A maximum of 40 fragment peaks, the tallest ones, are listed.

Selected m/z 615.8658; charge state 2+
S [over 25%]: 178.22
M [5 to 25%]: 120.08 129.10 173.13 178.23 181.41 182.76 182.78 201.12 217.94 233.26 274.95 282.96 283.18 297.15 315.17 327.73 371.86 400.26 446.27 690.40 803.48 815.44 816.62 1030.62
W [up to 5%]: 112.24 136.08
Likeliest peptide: VTNLLMLK[+114.0429]GK (fairly high, 85%) / VTNILMLK[+114.0429]GK (very low, 15%)
The I/L forms fit the peaks equally well.
Modified residues: a diglycine remnant of ubiquitin on K8 | Mass error: +0.4 ppm | Precursor neutral mass: 1229.717 Da | Order taken from the database: V1-T2, M6-L7, K8-K10
Peak annotations (first sequence): 129.10 is y1-H2O, 173.13 is a2, 201.12 is b2, 297.15 is b3-H2O, 315.17 is b3, 446.27 is y3, 690.40 is y5, 803.48 is y6

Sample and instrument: The sample derives from Homo sapiens. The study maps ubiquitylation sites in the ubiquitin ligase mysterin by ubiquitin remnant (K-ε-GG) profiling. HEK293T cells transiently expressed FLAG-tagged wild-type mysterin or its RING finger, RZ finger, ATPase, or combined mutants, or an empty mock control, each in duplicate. Protein digestion was performed with trypsin. The measurements used Orbitrap Fusion Lumos as the mass spectrometer and HCD for fragmentation.